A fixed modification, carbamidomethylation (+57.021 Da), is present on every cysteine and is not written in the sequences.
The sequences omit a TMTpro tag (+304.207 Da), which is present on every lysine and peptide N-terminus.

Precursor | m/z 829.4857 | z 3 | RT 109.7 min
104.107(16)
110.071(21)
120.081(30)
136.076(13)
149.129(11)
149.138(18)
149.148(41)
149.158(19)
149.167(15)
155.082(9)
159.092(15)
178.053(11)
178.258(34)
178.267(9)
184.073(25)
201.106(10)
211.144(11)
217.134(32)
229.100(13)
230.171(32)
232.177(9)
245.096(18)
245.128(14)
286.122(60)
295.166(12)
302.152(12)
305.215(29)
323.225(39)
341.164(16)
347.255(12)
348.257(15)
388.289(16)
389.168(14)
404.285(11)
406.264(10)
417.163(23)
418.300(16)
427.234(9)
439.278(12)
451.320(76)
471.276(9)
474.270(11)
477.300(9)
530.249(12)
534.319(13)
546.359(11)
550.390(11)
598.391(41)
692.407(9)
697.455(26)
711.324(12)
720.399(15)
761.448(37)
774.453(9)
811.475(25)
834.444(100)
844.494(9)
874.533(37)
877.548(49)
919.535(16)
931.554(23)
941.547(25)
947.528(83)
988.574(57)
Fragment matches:
ion	m/z
y1 +K	451.320
y2 +F	598.391
y3 +V	697.455
y4 +M(ox)	844.494
y5 +P	941.547
y5^2	471.276
b1 +I	418.300
b2 +Q	546.359
b4 +SQ	761.448
b5 +I	874.533
b6 +G	931.554
b7 +G	988.574
y5-CH4SO	877.548
y5-CH4SO^2	439.278
y9-H2O^2	692.407
internal GPF	302.152
immonium F	120.081
whole tag	305.215
Match: IQSQIGGPFLSLPM(ox)VFK (confidence 0.99)
Modifications: oxidation on M14
Chemical formula: C104[13C]14H190N22[15N]4O29S
Share of listed intensity explained: 35%
Bond coverage: 11 of 16
Source protein: Mitochondrial nicotinamide adenine dinucleotide transporter SLC25A51 (Slc25a51, Q5HZI9)
Position in protein: 240-256
Neutral mass: 2485.435 Da
Order taken from the database: S3-Q4, P8-L12

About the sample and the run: Species: Mus musculus. The sample: material: heart. Digestion protease: trypsin. How were the spectra acquired? On Orbitrap Fusion Lumos, using HCD.